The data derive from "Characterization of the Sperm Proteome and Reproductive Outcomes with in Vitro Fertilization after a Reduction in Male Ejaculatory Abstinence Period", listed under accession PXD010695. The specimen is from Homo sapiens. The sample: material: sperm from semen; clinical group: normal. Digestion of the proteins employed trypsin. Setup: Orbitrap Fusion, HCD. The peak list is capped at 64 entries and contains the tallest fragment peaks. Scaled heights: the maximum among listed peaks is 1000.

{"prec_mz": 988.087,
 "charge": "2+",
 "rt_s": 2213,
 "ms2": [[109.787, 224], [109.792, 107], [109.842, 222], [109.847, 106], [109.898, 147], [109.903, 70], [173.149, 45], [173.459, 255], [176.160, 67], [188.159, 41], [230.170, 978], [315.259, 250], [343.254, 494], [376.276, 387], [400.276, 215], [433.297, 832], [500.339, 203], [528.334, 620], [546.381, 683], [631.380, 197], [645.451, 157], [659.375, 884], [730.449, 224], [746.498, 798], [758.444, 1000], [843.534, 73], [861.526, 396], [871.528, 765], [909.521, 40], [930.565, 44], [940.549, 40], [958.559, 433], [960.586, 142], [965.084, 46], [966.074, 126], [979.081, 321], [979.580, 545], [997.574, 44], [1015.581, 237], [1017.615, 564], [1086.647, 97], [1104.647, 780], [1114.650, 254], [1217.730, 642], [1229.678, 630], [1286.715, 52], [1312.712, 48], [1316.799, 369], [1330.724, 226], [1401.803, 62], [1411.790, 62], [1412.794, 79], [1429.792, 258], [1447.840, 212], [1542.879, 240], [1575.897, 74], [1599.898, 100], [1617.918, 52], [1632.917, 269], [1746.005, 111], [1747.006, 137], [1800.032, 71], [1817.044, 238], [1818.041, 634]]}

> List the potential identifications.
{"(tmt)-LGQMVLSGVDTVLGK(tmt)": "high"}

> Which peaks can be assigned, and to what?
230.17 whole tag, 315.26 a1, 343.25 b1, 376.28 y1, 400.28 b2, 433.30 y2, 500.34 a3, 528.33 b3, 546.38 y3, 631.38 a4, 645.45 y4, 659.38 b4, 730.45 a5, 746.50 y5, 758.44 b5, 843.53 a6, 861.53 y6, 871.53 b6, 930.57 a7, 940.55 b7-H2O, 958.56 b7, 960.59 y7, 979.08 prec-H2O++, 979.58 prec-NH3++, 997.57 b8-H2O, 1015.58 b8, 1017.62 y8, 1086.65 a9, 1104.65 y9, 1114.65 b9, 1217.73 y10, 1229.68 b10, 1312.71 b11-H2O, 1316.80 y11, 1330.72 b11, 1401.80 a12, 1411.79 b12-H2O, 1412.79 b12-H2O M+1, 1429.79 b12, 1447.84 y12, 1542.88 b13, 1575.90 y13, 1599.90 b14, 1632.92 y14

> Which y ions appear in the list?
y1, y2, y3, y4, y5, y6, y7, y8, y9, y10, y11, y12, y13 and y14.

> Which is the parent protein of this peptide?
Perilipin-3 (PLIN3, O60664), residues 181 to 195.

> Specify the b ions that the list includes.
b1, b2, b3, b4, b5, b6, b7, b8, b9, b10, b11, b12, b13 and b14.

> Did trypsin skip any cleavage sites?
Missed sites: 0.